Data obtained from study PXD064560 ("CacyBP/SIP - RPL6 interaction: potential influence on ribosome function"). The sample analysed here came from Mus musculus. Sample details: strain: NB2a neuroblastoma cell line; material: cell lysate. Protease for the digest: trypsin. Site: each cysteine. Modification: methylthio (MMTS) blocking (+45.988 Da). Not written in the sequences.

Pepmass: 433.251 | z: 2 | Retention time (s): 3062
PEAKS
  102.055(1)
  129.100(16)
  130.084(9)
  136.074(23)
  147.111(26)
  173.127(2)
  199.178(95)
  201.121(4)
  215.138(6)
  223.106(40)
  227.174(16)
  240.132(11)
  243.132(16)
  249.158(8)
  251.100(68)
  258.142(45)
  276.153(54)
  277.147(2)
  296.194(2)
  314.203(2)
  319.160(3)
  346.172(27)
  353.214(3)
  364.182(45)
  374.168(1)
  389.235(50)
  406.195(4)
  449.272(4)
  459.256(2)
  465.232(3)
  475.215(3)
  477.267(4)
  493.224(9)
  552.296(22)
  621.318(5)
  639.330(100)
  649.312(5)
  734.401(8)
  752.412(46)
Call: LLSYLEK
Certainty: 99%
Calculated mass: 864.4957 Da
Explained intensity: 95%
Cleavages seen: 6 of 6
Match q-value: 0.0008
Stretches of unproven order: none
Assignments: y1 +K (147.111), y2 +E (276.153), y3 +L (389.235), y4 +Y (552.296), y5 +S (639.330), y6 +L (752.412), b2 +LL (227.174), b3 +S (314.203), b4 +Y (477.267), y1-H2O (129.100), y1-NH3 (130.084), y2-H2O (258.142), y5-H2O (621.318), y6-H2O (734.401), b3-H2O (296.194), b4-H2O (459.256), a2 (199.178), a4 (449.272), internal-LS-CO (173.127), internal-LS (201.121), internal-LE-CO (215.138), internal-SY-CO (223.106), internal-LE (243.132), internal-SY (251.100), internal-LSY-H2O (346.172), internal-LSY (364.182), internal-YLE (406.195), internal-SYLE (493.224), imm. E (102.055), imm. Y (136.074)